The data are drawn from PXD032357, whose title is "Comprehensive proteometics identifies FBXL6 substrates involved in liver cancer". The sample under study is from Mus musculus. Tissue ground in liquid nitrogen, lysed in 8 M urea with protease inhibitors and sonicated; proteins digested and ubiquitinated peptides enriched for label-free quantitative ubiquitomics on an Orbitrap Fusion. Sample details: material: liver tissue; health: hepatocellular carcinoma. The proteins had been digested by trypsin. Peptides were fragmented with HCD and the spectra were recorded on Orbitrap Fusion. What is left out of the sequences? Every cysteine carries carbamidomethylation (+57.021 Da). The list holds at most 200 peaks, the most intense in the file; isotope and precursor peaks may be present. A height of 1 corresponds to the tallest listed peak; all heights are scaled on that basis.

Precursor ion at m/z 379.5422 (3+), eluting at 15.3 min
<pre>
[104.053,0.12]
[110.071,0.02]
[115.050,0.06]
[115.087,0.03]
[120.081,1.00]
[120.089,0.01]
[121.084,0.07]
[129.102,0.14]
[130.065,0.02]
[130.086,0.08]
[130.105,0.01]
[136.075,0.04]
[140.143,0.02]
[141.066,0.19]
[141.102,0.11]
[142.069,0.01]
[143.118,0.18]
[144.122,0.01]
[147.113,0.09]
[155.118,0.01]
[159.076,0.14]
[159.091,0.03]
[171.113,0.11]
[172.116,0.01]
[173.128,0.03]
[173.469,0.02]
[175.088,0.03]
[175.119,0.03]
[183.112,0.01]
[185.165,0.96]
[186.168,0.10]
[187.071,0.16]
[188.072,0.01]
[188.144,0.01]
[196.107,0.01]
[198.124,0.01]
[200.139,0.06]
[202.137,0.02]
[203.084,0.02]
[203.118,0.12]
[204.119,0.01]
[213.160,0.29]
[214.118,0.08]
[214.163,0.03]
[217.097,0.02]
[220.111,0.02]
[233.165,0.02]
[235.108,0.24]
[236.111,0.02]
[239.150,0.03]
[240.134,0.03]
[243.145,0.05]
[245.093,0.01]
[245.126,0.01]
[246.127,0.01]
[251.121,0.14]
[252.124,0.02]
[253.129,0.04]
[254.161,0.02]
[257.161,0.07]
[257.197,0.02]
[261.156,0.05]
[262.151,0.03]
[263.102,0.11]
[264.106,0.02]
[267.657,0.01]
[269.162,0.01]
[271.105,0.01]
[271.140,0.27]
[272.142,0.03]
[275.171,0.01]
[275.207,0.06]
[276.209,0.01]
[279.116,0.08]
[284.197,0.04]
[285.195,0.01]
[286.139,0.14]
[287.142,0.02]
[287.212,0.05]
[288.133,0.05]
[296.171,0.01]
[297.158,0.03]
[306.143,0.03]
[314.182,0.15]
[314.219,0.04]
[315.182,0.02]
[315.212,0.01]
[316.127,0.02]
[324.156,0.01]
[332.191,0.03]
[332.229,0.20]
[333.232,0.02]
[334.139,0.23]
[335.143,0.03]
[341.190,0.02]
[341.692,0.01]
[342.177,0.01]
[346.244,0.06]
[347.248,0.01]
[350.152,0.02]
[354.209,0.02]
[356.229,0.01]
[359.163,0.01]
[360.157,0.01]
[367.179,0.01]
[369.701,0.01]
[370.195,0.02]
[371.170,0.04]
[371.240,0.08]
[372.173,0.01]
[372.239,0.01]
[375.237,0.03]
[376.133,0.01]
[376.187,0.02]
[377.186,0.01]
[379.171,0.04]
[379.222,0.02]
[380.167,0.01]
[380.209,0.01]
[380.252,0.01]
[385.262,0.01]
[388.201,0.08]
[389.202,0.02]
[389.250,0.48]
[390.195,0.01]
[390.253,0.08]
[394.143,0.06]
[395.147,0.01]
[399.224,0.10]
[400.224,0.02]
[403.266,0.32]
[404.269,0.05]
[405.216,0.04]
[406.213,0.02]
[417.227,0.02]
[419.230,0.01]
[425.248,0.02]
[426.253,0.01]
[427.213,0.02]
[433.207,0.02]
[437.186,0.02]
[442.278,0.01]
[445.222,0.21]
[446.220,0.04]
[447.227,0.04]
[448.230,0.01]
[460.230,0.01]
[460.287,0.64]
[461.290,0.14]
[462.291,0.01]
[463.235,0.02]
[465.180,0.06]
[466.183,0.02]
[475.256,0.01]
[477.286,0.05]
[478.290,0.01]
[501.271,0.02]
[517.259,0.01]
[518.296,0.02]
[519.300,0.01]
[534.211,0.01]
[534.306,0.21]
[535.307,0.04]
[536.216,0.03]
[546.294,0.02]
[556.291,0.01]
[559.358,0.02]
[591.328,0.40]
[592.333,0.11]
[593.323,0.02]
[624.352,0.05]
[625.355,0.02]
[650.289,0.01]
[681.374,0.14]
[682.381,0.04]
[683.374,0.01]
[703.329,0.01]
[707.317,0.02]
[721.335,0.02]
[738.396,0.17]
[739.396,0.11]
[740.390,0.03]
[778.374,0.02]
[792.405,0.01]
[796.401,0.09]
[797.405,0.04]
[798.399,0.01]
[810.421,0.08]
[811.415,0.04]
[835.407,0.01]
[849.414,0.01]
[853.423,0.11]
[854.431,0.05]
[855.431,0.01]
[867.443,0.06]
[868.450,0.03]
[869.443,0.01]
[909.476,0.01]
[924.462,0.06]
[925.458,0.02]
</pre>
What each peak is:
147.113 → y1 +K
389.250 → y2 +K(+114.04)
460.287 → y3 +A
591.328 → y4 +M
296.171 → y4(2+)
738.396 → y5 +F
369.701 → y5(2+)
853.423 → y6 +D
427.213 → y6(2+)
924.462 → y7 +A
213.160 → b2 +LV
284.197 → b3 +A
399.224 → b4 +D
546.294 → b5 +F
129.102 → y1-H2O
130.086 → y1-NH3
371.240 → y2-H2O
442.278 → y3-H2O
835.407 → y6-H2O
185.165 → a2
518.296 → a5
143.118 → int. VA-CO
159.076 → int. AD-CO
171.113 → int. VA
175.088 → int. MA-CO
187.071 → int. AD
203.084 → int. MA
235.108 → int. DF-CO
251.121 → int. FM-CO
263.102 → int. DF
279.116 → int. FM
286.139 → int. VAD
314.182 → int. AK(+114.04)
334.139 → int. ADF
350.152 → int. FMA
394.143 → int. DFM
433.207 → int. VADF
445.222 → int. MAK(+114.04)
465.180 → int. ADFM
104.053 → Imm-M
120.081 → Imm-F
121.084 → Imm-F 13C
130.105 → y1-H2O 13C
144.122 → int. VA-CO 13C
172.116 → int. VA 13C
186.168 → a2 13C
188.072 → int. AD 13C
214.163 → b2 13C
236.111 → int. DF-CO 13C
252.124 → int. FM-CO 13C
264.106 → int. DF 13C
287.142 → int. VAD 13C
315.182 → int. AK(+114.04) 13C
335.143 → int. ADF 13C
372.239 → y2-H2O 13C
390.253 → y2 13C
395.147 → int. DFM 13C
400.224 → b4 13C
461.290 → y3 13C
462.291 → y3 13C2
466.183 → int. ADFM 13C
519.300 → a5 13C
592.333 → y4 13C
739.396 → y5 13C
854.431 → y6 13C
855.431 → y6 13C2
925.458 → y7 13C
Putative peptide: LVADFMAK(+114.04)K
Certainty: 0.99
PTMs: a diglycine remnant of ubiquitin on K8
Formula: C51H85N13O14S
Theoretical neutral mass: 1135.6060 Da
Precursor mass error: -1.0 ppm
Backbone bonds with an ion: 7 of 8
Species: Mus musculus
Precursor neutral mass: 1135.605 Da
Order not shown by the fragments: L1-V2